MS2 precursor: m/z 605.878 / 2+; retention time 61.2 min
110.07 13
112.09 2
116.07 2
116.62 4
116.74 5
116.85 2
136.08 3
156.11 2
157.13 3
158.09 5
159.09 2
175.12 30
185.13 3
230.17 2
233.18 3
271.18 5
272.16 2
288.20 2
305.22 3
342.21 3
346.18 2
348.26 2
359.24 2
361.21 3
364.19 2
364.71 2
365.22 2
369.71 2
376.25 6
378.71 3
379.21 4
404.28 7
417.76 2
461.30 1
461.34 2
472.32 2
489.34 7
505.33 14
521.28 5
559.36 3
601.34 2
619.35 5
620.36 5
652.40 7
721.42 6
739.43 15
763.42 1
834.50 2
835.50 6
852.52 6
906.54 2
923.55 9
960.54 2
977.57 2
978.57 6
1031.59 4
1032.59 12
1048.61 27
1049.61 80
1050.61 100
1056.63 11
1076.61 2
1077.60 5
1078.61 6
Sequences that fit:
1. [+304.2071]-ALYSLALR 0.99
Modifications: a TMTpro tag on the N-terminus | Explained intensity: 27% | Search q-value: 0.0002 | Species: Homo sapiens | Precursor neutral mass: 1209.741 Da
Ion assignments: 112.09 imm(R-NH3), 136.08 imm(Y), 158.09 y1-NH3, 175.12 y1, 271.18 y2-NH3, 272.16 SLA internal, 288.20 y2, 305.22 whole tag, 342.21 y3-NH3, 346.18 LYS-H2O internal, 348.26 a1, 359.24 y3, 364.19 LYS internal, 376.25 b1, 461.34 a2, 472.32 y4, 489.34 b2, 559.36 y5, 652.40 b3, 721.42 b4-H2O, 739.43 b4, 834.50 b5-H2O, 835.50 y7, 852.52 b5, 923.55 b6

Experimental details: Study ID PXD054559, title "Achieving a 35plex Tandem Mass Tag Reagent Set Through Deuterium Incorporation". organism=Homo sapiens. Recorded for this sample: material: cells. The digestion used trypsin. The peptide ions were fragmented by HCD.